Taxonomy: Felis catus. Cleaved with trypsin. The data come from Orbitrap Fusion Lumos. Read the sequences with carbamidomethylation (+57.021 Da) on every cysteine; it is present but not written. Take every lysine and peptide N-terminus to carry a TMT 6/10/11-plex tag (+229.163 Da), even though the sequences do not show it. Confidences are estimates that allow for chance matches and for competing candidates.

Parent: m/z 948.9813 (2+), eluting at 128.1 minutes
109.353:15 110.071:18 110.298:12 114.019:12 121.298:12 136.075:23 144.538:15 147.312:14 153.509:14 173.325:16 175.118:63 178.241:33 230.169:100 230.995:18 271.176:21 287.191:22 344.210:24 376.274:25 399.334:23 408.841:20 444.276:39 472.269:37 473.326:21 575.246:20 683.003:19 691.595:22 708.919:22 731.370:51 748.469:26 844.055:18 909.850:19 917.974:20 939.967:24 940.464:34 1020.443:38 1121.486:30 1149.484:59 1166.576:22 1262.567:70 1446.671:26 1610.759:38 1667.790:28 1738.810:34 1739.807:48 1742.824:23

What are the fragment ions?
y1 +R at 175.12; y6 at 748.47; y9 +CEE at 1166.58; y13 at 1610.76; b1 +G at 287.19; b2 +G at 344.21; b3 +Q at 472.27; b5 +MQ at 731.37; b7 +CE at 1020.44; b8 +E at 1149.48; b9 +L at 1262.57; y2-NH3 at 271.18; a3 at 444.28; a8 at 1121.49; precursor-H2O(2+) at 939.97; precursor-NH3(2+) at 940.46; imm(Y) at 136.08; intact tag at 230.17

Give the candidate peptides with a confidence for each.
1. GGQMQCEELIAYLR - 0.99